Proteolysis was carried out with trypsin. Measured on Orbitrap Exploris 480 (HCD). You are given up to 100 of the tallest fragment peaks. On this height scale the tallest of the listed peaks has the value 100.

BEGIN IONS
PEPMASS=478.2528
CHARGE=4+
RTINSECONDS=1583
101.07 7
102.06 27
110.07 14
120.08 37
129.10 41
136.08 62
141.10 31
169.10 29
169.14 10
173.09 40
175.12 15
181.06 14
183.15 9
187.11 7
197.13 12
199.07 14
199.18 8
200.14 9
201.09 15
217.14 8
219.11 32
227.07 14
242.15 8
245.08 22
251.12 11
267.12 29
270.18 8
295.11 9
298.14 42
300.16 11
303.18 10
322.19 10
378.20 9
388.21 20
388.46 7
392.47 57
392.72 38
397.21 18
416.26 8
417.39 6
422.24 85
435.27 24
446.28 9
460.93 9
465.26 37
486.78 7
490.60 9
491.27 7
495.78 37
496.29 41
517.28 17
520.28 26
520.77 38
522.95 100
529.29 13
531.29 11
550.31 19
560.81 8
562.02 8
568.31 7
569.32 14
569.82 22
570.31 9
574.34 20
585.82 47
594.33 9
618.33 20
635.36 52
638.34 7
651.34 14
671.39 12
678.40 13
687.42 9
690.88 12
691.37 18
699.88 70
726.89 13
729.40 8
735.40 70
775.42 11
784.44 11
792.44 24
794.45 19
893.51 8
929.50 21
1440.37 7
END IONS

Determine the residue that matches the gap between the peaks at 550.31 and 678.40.
Gap: 128.09 | Match: lysine (K) | Residue mass: 128.09

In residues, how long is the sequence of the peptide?
A total of 16 residues.

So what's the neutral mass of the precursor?
1908.982 Da, obtained as 4 × (m/z − 1.00728).

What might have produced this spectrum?
EDVPAEVLQHNKDIFR [0.99]

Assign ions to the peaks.
imm Q = 101.07, a1 = 102.06, imm H = 110.07, imm F = 120.08, internal-PA-CO = 141.10, internal-PA = 169.10, internal-VP-CO = 169.14, internal-AE-CO = 173.09, y1 = 175.12, internal-VP = 197.13, internal-AE = 201.09, b2-H2O = 227.07, b2 = 245.08, internal-PAE = 298.14, internal-AEV = 300.16, y2 = 322.19, y6-NH3^2 = 388.21, y13^4 = 392.47, y13^4+i = 392.72, internal-VPAE = 397.21, y3 = 435.27, y7^2 = 465.26, y12^3 = 490.60, y8-H2O^2 = 520.28, y8-NH3^2 = 520.77, y13^3 = 522.95, y8^2 = 529.29, y4 = 550.31, y9^2 = 585.82, y15^3 = 594.33, y10^2 = 635.36, y5 = 678.40, y11-H2O^2 = 690.88, y11-NH3^2 = 691.37, y11^2 = 699.88, y12-NH3^2 = 726.89, y12^2 = 735.40, y6-NH3 = 775.42, y6 = 792.44, y7 = 929.50